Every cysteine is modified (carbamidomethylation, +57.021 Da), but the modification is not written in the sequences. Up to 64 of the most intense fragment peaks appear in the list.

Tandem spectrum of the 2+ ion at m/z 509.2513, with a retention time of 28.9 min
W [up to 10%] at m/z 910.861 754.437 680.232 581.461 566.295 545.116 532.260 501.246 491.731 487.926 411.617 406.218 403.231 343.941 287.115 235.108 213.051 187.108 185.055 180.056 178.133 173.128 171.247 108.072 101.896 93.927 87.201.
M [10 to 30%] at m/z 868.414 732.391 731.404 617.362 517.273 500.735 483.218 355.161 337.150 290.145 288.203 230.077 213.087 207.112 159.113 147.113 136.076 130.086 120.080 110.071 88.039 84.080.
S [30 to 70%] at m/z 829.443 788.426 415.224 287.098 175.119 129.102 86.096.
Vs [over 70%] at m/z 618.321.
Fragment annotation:
y1: 175.119
y2: 290.145
y3: 403.231
y4: 517.273
y5: 618.321
y6: 731.404
y7: 788.426
b2: 230.077
b3: 287.098
b2-NH3: 213.051
b5-H2O: 483.218
a1: 88.039
parent-NH3^2: 500.735
L/I immonium: 86.096
Proposed peptide: DNGLTNIDR
Confidence in the match: near certain, 99%
Monoisotopic mass: 1016.4887 Da; Neutral mass: 1016.488 Da; Order not fixed by the main ion series: D1-N2

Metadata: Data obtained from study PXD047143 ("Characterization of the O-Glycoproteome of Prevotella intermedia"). The material is from Prevotella intermedia ATCC 25611 = DSM 20706. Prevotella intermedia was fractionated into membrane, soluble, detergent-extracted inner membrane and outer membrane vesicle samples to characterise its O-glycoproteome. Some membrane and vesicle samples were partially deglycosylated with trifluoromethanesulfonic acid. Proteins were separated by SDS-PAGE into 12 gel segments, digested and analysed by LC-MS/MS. Recorded for this sample: strain: ATCC 25611. Protein cleavage by trypsin. Note that the instrument was Orbitrap Fusion Lumos.